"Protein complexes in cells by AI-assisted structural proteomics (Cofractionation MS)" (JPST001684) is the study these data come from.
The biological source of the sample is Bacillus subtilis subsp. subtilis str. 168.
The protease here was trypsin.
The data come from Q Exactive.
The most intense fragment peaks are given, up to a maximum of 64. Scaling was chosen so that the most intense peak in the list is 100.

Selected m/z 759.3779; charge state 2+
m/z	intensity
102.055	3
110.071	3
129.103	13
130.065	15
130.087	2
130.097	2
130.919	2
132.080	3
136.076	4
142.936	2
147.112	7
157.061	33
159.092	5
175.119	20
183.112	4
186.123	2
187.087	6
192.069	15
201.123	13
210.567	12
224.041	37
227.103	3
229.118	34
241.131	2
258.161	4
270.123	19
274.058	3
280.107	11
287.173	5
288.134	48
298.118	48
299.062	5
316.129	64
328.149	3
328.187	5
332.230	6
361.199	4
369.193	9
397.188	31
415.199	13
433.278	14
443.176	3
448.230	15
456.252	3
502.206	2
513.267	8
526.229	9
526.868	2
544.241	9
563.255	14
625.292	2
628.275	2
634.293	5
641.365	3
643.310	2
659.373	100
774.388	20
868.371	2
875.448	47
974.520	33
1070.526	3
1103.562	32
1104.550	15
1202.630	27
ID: EWVEVTDPETGKK [confident]
PTMs: none | Formula: C67H104N16O24 | Error: +0.2 ppm | Protein's organism: Bacillus subtilis | Order taken from the database: E1-W2, T6-D7, P8-E9, G11-K12
Labelled peaks: y6+ 659.373 | b2+ 316.129 | b2-H2O+ 298.118 | a2+ 288.134 | y8+ 875.448 | int(VE) 229.118 | y9+ 974.520 | y10+ 1103.562 | b3-H2O+ 397.188 | y11+ 1202.630 | y4+ 433.278 | y1-H2O+ 129.103 | b3+ 415.199 | int(VT) 201.123 | b4+ 544.241 | b4-H2O+ 526.229 | int(PETGK) 513.267 | y1+ 147.112 | y3+ 332.230 | imm. W 159.092 | int(TGK) 287.173 | int(VEV) 328.187 | int(VT-H2O) 183.112 | y6-H2O+ 641.365 | int(PE) 227.103 | int(TDPE) 443.176 | int(PET) 328.149 | a1+ 102.055 | int(GK) 186.123 | y1-NH3+ 130.087 | b5+ 643.310